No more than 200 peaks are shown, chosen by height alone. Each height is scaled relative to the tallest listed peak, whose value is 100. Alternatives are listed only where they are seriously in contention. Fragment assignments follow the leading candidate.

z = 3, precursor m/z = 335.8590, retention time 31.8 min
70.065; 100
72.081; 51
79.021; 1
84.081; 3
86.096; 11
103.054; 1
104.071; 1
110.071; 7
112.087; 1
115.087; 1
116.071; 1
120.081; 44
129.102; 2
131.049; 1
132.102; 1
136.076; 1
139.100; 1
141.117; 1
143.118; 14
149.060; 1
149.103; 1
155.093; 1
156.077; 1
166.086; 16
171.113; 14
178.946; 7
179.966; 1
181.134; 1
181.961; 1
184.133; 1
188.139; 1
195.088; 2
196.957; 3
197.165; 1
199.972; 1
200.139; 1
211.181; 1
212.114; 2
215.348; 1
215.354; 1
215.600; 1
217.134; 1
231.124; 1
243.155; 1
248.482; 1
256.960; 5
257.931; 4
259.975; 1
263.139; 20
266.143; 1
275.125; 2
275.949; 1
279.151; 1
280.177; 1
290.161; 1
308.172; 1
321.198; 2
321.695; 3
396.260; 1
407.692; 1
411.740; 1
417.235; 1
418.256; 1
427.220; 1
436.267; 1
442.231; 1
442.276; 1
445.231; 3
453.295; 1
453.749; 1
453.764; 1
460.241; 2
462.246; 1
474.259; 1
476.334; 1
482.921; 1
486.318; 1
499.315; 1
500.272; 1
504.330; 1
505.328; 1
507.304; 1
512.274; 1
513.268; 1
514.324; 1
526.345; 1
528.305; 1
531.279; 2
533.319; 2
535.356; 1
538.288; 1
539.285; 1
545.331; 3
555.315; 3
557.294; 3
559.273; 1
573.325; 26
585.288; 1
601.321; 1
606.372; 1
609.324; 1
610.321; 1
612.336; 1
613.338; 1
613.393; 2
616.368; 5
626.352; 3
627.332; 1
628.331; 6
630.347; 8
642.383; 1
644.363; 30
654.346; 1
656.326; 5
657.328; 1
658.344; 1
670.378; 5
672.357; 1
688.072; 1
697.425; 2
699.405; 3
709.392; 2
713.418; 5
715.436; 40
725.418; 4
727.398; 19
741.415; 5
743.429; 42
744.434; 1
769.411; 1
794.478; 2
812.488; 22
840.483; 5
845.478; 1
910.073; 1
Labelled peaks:
y1	166.086
y2	263.139
y8(2+)	453.749
b2	171.113
b4	436.267
b5	573.325
b6	630.347
b7	743.429
b8	840.483
b4-H2O	418.256
b5-H2O	555.315
b6-H2O	612.336
b7-H2O	725.418
b8-H2O(2+)	411.740
a2	143.118
a5	545.331
a7	715.436
a8	812.488
internal HG	195.088
internal AK	200.139
internal HH	275.125
internal HGI	308.172
internal HHGI	445.231
internal KHHG	460.241
internal AKHH	474.259
Imm-P	70.065
Imm-V	72.081
Imm-K-NH3	84.081
Imm-L/I	86.096
Imm-H	110.071
Imm-F	120.081
b6-H2O M+1	613.338
b7 M+1	744.434
Potential peptides: {"VAKHHGIPF": "98%"}
Theoretical neutral mass: 1004.5556 Da; Error: -0.4 ppm; Intensity explained: 74%; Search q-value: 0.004; Source protein: Methylthioribose-1-phosphate isomerase (MRI1, Q9BV20); Position in protein: 268-276; Organism: Homo sapiens; Neutral mass: 1004.555 Da; Order taken from the database: K3-H4

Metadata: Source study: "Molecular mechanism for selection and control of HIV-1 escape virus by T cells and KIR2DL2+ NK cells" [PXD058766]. The study's record names Homo sapiens and Human immunodeficiency virus 1. No enzymatic digestion preceded the measurement of these peptides. MS/MS acquired on Q Exactive HF.